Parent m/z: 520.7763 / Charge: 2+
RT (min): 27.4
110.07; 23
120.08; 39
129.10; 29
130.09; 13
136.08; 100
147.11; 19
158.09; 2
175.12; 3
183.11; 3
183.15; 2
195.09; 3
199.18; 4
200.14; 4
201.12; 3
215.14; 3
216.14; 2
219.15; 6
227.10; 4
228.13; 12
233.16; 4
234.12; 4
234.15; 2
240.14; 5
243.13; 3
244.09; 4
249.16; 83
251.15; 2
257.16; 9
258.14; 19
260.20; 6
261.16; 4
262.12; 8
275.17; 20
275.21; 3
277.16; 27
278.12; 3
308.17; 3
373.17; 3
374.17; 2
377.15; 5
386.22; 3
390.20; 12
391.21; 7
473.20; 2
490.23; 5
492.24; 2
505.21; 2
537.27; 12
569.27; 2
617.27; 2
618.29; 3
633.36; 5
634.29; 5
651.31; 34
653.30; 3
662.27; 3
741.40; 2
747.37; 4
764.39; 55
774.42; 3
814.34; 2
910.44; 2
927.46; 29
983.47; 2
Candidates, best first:
1. IYINFDQK (99%)
Modifications: none
Molecular formula: C49H73N11O14
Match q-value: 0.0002
Measured neutral mass: 1039.538 Da
Order not fixed by the main ion series: none
Identified fragments:
136.08,imm Y
249.16,a2
764.39,y6
120.08,imm F
651.31,y5
129.10,y1-H2O
927.46,y7
277.16,b2
275.17,y2
258.14,y2-NH3
147.11,y1
130.09,y1-NH3
228.13,internal-IN
537.27,y4
390.20,y3
257.16,y2-H2O
262.12,internal-NF
490.23,internal-INFD
634.29,y5-NH3
377.15,internal-NFD
747.37,y6-NH3
200.14,internal-IN-CO
234.12,internal-NF-CO
244.09,internal-DQ
373.17,y3-NH3
910.44,y7-NH3
505.21,internal-NFDQ

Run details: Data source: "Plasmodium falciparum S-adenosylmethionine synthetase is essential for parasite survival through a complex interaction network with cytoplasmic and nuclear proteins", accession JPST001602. Sample details: organism: Plasmodium falciparum; strain: NF54; extract: streptavidin pull-down of biotinylated proteins; method: nanoLC-MS/MS Orbitrap Exploris 480 DDA positive mode. The proteins were cleaved with trypsin. Ion dissociation was performed by HCD.